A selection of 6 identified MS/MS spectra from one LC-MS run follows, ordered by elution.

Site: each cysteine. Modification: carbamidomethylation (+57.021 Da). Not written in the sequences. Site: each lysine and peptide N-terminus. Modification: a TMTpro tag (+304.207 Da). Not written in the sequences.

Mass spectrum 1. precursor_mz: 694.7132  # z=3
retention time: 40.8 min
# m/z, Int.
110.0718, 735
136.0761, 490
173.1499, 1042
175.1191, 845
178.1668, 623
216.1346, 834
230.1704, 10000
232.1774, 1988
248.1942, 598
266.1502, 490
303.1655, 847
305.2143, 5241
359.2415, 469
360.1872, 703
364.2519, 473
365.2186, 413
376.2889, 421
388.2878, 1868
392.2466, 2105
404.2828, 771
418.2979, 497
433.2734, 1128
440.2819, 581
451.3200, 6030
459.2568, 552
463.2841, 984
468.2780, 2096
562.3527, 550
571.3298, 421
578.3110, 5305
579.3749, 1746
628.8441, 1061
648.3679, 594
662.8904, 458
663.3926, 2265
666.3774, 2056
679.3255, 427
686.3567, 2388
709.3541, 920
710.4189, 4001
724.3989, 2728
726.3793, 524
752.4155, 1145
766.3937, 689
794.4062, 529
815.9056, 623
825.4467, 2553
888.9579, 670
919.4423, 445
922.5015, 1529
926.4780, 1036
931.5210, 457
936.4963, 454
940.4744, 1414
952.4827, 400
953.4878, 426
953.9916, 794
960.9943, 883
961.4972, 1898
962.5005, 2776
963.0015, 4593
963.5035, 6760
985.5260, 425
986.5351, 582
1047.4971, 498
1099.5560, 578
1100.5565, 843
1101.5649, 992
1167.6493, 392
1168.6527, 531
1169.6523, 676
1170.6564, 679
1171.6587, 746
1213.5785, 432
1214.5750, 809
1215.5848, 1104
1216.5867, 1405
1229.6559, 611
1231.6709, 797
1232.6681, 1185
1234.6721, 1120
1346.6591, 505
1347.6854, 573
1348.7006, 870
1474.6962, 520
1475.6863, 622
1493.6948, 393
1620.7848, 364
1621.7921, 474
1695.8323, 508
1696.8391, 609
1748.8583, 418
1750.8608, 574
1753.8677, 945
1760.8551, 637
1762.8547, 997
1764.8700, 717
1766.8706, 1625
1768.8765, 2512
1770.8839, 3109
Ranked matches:
- SADMKDDMQK with an M+1 precursor - 0.99
Fragment matches:
- tag ion, 305.21
- a1, 364.25
- b1, 392.25
- y1, 451.32
- b2, 463.28
- y2-NH3, 562.35
- b5²⁺, 571.33
- b3, 578.31
- y2, 579.37
- b6²⁺, 628.84
- b7²⁺, 686.36
- b4, 709.35
- y3, 710.42
- y7²⁺, 752.42
- internal-DMKD, 794.41
- b9²⁺, 815.91
- y4, 825.45
- y5, 940.47

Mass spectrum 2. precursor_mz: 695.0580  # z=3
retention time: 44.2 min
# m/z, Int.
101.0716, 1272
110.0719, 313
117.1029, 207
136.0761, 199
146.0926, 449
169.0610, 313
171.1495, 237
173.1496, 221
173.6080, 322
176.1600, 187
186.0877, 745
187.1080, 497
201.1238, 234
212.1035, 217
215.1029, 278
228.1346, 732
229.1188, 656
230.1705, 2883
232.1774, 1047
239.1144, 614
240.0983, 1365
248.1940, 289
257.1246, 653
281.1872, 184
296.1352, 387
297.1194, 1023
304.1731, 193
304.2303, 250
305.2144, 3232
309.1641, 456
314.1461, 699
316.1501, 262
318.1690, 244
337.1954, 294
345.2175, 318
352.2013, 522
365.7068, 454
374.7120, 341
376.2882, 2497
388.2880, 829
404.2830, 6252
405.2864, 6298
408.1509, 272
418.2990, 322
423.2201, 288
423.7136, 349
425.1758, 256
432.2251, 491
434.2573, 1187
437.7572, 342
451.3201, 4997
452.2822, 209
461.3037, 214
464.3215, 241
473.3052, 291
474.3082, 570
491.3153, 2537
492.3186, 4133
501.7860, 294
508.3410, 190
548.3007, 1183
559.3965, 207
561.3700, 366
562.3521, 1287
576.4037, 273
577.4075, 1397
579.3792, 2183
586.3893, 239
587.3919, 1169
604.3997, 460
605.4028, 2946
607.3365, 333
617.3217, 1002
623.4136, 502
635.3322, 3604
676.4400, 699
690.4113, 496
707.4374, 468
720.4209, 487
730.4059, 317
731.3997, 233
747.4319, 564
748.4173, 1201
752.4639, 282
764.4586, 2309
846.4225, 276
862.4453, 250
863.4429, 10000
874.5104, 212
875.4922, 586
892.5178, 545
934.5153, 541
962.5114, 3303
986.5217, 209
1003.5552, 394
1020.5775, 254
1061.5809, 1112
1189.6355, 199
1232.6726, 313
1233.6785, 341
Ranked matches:
- ENSIDVVQQGQQK with an M+2 precursor - 0.99
Fragment matches:
- imm. Q, 101.07
- tag ion, 305.21
- internal-QQG, 314.15
- internal-SID, 316.15
- b1, 434.26
- y1, 451.32
- b2, 548.30
- y2-H2O, 561.37
- y2-NH3, 562.35
- y2, 579.38
- a3, 607.34
- b3-H2O, 617.32
- b3, 635.33
- y3-NH3, 690.41
- y3, 707.44
- a4, 720.42
- b4-H2O, 730.41
- y4-NH3, 747.43
- b4, 748.42
- y4, 764.46
- b5-NH3, 846.42
- b5, 863.44
- y5-NH3, 875.49
- y5, 892.52
- a6, 934.52
- b6, 962.51
- y6-NH3, 1003.56
- y6, 1020.58
- b7, 1061.58
- b8, 1189.64

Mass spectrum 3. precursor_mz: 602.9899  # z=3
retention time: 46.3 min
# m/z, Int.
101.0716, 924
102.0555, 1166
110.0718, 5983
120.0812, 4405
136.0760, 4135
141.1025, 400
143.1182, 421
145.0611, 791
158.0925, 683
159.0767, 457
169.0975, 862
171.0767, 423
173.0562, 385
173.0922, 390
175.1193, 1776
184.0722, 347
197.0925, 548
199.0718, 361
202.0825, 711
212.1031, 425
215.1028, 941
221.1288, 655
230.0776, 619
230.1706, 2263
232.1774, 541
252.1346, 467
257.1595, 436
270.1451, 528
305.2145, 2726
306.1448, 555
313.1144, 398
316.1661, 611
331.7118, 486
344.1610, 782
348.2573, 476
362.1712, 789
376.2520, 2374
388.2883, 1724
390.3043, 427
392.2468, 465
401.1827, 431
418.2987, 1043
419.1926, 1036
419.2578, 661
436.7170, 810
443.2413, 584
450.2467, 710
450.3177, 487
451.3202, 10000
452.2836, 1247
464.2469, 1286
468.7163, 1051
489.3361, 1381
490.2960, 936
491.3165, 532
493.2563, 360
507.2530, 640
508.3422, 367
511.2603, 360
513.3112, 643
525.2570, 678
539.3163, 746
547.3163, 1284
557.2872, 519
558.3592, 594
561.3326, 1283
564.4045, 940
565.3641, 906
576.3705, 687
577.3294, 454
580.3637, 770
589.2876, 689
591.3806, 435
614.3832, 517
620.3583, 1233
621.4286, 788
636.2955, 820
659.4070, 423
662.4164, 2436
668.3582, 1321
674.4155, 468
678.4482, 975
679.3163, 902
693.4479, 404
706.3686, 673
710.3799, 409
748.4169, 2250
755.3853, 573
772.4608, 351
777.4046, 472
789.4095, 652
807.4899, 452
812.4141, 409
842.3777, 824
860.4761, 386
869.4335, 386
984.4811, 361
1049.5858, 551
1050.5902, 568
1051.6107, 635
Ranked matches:
- FSESGGDGSGGIK with an M+1 precursor - 0.99
Fragment matches:
- imm. E, 102.06
- imm. F, 120.08
- internal-SGG-H2O, 184.07
- internal-SGG, 202.08
- internal-GGD, 230.08
- tag ion, 305.21
- y1, 451.32
- b1, 452.28
- b2, 539.32
- y2, 564.40
- y3, 621.43
- b3, 668.36
- y4, 678.45
- b4, 755.39
- b5, 812.41
- b6, 869.43

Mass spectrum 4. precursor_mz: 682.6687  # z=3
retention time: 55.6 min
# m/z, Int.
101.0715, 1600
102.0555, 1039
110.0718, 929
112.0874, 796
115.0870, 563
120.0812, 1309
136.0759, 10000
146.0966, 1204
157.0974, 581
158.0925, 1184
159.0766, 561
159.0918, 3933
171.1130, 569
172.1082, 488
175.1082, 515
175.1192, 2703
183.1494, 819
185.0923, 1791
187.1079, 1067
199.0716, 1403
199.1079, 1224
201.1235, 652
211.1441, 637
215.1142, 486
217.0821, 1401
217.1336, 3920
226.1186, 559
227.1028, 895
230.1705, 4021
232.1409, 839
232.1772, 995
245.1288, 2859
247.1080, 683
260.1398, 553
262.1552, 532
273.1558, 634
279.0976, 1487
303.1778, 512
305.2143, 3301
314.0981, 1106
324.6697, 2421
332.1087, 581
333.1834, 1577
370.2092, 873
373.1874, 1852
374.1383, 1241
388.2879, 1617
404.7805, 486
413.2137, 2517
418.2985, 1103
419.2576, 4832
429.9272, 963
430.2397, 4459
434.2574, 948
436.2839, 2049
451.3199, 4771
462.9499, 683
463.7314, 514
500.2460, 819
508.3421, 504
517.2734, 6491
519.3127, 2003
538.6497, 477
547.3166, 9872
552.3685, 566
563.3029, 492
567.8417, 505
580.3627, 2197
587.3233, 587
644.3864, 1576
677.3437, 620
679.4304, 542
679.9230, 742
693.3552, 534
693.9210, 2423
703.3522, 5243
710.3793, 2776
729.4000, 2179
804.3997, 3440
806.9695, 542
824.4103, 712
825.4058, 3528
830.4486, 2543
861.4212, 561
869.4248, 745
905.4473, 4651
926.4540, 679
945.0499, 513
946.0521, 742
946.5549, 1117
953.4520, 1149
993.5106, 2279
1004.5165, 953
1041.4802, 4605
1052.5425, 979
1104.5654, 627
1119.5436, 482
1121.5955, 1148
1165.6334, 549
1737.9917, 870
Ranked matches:
- NQYDTDVTTWSPTGR with an M+1 precursor - 0.99
Fragment matches:
- imm. Q, 101.07
- imm. R-NH3, 112.09
- imm. Y, 136.08
- internal-SP-CO, 157.10
- y1-NH3, 158.09
- internal-TG, 159.08
- imm. W, 159.09
- internal-PT-CO, 171.11
- y1, 175.12
- internal-SP, 185.09
- internal-DT-H2O, 199.07
- internal-PT, 199.11
- internal-VT, 201.12
- y2-NH3, 215.11
- internal-DT, 217.08
- y2, 232.14
- internal-YD, 279.10
- tag ion, 305.21
- internal-DTD-H2O, 314.10
- internal-DTD, 332.11
- y4-NH3, 413.21
- b1, 419.26
- y4, 430.24
- y5-NH3, 500.25
- y5, 517.27
- b2, 547.32
- b3-NH3, 693.36
- y6, 703.35
- b3, 710.38
- y7, 804.40
- b4, 825.41
- y8, 905.45
- b5, 926.45
- y9, 1004.52
- b6, 1041.48
- y10, 1119.54

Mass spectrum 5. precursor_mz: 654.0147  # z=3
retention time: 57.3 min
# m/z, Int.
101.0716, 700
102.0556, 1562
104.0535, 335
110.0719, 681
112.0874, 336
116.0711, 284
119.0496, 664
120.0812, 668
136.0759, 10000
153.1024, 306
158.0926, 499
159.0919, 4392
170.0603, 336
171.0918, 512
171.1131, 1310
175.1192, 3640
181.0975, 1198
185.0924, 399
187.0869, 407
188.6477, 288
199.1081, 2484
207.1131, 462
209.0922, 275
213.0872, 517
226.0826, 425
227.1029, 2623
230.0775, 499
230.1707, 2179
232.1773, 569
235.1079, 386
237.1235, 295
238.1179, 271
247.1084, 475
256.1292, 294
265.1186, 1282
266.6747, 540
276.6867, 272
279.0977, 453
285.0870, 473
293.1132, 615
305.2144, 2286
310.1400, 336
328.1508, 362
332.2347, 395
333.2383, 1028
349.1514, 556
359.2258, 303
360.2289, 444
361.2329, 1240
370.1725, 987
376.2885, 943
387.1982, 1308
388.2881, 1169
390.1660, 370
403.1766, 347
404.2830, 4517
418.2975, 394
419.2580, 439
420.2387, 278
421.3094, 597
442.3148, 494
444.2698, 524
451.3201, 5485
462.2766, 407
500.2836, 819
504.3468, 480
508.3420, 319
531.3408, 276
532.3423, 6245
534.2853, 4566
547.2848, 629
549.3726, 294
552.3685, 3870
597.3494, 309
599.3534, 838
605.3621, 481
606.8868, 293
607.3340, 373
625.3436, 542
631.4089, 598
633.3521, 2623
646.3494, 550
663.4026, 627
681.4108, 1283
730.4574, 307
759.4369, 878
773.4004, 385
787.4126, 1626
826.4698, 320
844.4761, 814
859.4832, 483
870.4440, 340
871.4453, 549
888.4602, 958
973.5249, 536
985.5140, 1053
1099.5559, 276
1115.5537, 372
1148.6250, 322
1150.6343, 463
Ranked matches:
- VQPTENPTGMVLPDR with an M+2 precursor - 0.98
Fragment matches:
- imm. Q, 101.07
- imm. E, 102.06
- imm. M, 104.05
- imm. R-NH3, 112.09
- y1-NH3, 158.09
- y1, 175.12
- internal-PTG-H2O, 238.12
- internal-PTG, 256.13
- tag ion, 305.21
- internal-PTE-H2O, 310.14
- internal-PTE, 328.15
- y3-NH3, 370.17
- a1, 376.29
- y3, 387.20
- b1, 404.28
- y4, 500.28
- a2, 504.35
- b2, 532.34
- y5, 599.35
- y7, 787.41
- b5, 859.48
- y8-H2O, 870.44
- y8-H2O iso1, 871.45
- y8, 888.46
- b6, 973.52
- y9, 985.51
- y10, 1099.56

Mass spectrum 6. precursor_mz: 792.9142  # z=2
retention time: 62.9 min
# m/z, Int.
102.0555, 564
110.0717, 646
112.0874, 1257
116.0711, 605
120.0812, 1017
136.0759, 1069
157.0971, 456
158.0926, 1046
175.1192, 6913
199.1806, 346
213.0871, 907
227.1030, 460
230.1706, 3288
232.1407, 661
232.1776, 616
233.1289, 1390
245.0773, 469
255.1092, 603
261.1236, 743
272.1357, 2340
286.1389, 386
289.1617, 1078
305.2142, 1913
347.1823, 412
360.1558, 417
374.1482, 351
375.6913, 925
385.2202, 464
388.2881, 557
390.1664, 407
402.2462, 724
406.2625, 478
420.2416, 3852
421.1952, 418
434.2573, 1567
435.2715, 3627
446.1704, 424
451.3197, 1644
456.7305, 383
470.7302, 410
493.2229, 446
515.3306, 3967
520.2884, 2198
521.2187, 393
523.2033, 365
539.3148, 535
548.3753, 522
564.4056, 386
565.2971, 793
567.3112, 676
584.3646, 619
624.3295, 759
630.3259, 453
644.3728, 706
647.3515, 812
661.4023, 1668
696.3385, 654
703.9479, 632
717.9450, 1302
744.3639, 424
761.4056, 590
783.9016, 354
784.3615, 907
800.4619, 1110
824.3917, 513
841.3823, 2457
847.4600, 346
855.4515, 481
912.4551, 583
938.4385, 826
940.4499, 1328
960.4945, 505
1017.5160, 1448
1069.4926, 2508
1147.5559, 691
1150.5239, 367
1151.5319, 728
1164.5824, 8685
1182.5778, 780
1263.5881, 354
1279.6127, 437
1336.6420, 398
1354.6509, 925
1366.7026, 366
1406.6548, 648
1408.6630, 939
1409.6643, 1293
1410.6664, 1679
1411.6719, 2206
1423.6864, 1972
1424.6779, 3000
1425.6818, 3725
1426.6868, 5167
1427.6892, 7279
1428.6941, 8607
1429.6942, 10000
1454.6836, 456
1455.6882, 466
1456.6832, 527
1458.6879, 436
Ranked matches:
- DFGCGVELINR with an M+1 precursor - 0.99
Fragment matches:
- imm. E, 102.06
- imm. R-NH3, 112.09
- imm. F, 120.08
- y1-NH3, 158.09
- y1, 175.12
- y2-NH3, 272.14
- internal-GVE, 286.14
- y2, 289.16
- tag ion, 305.21
- internal-GCGV, 374.15
- y3-NH3, 385.22
- y3, 402.25
- b1, 420.24
- internal-CGVE, 446.17
- y4, 515.33
- a2, 539.31
- b2, 567.31
- b3, 624.33
- y5, 644.37
- precursor-NH3²⁺, 783.90
- b4, 784.36
- y7, 800.46
- b5, 841.38
- a6, 912.46
- b6, 940.45
- y8, 960.49
- y9, 1017.52
- b7, 1069.49
- y10-NH3, 1147.56
- y10, 1164.58
- b8, 1182.58

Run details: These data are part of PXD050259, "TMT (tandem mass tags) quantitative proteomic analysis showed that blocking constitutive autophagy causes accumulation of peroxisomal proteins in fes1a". The origin of the sample is Arabidopsis thaliana. Conditions of this sample: material: seedlings; medium: MS solid medium. Proteins were subjected to digestion with trypsin. Fragmentation was carried out by HCD, with Q Exactive HF as the instrument.